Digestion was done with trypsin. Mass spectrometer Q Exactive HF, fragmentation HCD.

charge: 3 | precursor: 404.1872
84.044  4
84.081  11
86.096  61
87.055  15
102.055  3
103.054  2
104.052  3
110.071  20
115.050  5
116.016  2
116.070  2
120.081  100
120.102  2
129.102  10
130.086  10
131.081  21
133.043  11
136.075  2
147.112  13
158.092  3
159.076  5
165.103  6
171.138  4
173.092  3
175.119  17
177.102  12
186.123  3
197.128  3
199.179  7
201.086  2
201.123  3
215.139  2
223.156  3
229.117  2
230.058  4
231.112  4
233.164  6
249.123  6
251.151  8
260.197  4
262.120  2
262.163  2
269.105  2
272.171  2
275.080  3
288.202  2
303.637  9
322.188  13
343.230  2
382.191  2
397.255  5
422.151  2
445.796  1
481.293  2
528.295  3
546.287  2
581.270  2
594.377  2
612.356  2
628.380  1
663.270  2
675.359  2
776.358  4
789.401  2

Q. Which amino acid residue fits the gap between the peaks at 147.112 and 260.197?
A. The separation is 113.085, consistent with leucine or isoleucine (L/I) at residue mass 113.084.

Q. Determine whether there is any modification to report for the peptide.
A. Yes. Present: carbamidomethylation on C4.

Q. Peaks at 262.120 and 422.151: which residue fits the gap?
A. Gap 160.031: cysteine (C) with carbamidomethylation, residue mass 160.031.

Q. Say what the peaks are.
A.
147.112 → y1
260.197 → y2
397.255 → y3
528.295 → y4
675.359 → y5
789.401 → y6
115.050 → b2
262.120 → b3
422.151 → b4
129.102 → y1-18
130.086 → y1-17
87.055 → a2
223.156 → int. HL-28
251.151 → int. HL
269.105 → int. MH
275.080 → int. C[Carbamidomethyl]N
382.191 → int. MHL
84.081 → immonium K-17
86.096 → immonium L/I
104.052 → immonium M
110.071 → immonium H
120.081 → immonium F
133.043 → immonium C(cam)

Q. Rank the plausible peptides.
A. GGFC[Carbamidomethyl]NFMHLK (prob. 0.99)

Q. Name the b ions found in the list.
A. b2, b3 and b4.

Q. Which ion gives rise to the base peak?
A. The identity of the m/z 120.081 peak is immonium F: the immonium ion of phenylalanine.

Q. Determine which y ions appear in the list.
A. y1, y2, y3, y4, y5 and y6.

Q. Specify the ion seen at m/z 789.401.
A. m/z: 789.401 | Ion: y6 | Description: the last 6 residues (NFMHLK), charge 1+